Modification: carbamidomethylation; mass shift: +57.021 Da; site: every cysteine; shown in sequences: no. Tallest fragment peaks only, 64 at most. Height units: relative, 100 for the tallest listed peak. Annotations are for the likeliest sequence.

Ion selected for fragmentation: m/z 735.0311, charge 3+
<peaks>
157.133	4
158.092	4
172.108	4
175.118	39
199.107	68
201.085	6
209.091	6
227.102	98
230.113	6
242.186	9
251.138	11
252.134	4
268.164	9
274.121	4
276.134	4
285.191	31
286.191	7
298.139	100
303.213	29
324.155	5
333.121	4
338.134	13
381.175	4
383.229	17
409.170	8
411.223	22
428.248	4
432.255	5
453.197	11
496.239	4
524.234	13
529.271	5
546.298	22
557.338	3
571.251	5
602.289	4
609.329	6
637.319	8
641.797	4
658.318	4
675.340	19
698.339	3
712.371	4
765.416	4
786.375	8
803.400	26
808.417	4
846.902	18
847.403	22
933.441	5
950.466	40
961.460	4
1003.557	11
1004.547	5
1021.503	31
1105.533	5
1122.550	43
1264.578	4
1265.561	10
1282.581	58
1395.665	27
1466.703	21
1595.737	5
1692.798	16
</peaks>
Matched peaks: 175.118 [y1 +R]; 303.213 [y2 +K]; 432.255 [y3 +E]; 546.298 [y4 +N]; 675.340 [y5 +E]; 803.400 [y6 +Q]; 950.466 [y7 +F]; 1021.503 [y8 +A]; 1122.550 [y9 +T]; 1282.581 [y10 +C]; 641.797 [y10(2+)]; 1395.665 [y11 +L]; 698.339 [y11(2+)]; 1466.703 [y12 +A]; 1595.737 [y13 +E]; 1692.798 [y14 +P]; 846.902 [y14(2+)]; 285.191 [b2 +LK[+43.0058]]; 808.417 [b7]; 158.092 [y1-NH3]; 529.271 [y4-NH3]; 658.318 [y5-NH3]; 786.375 [y6-NH3]; 933.441 [y7-NH3]; 1105.533 [y9-NH3]; 1264.578 [y10-H2O]; 1265.561 [y10-NH3]; 268.164 [b2-NH3]; 199.107 [int. PE-CO]; 201.085 [int. EA]; 209.091 [int. PE-H2O]; 227.102 [int. PE]; 274.121 [int. LC]; 276.134 [int. FQ]; 298.139 [int. PEA]; 324.155 [int. PEP]; 333.121 [int. CTA]; 411.223 [int. PEAL]; 453.197 [int. PEPE]; 524.234 [int. PEPEA]; 571.251 [int. PEALC]; 637.319 [int. PEPEAL]; 847.403 [y14(2+) iso1]
Peptide call: LK[+43.0058]PEPEALCTAFQENEKR, 90%
Intensity explained: 87%
Species: Vicugna pacos
Precursor neutral mass: 2202.071 Da

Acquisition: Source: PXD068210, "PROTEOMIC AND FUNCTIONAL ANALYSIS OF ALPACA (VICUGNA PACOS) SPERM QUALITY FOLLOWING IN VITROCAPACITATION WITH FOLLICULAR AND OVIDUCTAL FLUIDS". Species: Vicugna pacos. Conditions of this sample: material: follicular fluid; time: preovulatory (7-9 mm follicles). The peptides result from digestion with trypsin. Fragmentation by HCD; spectra measured on Q Exactive.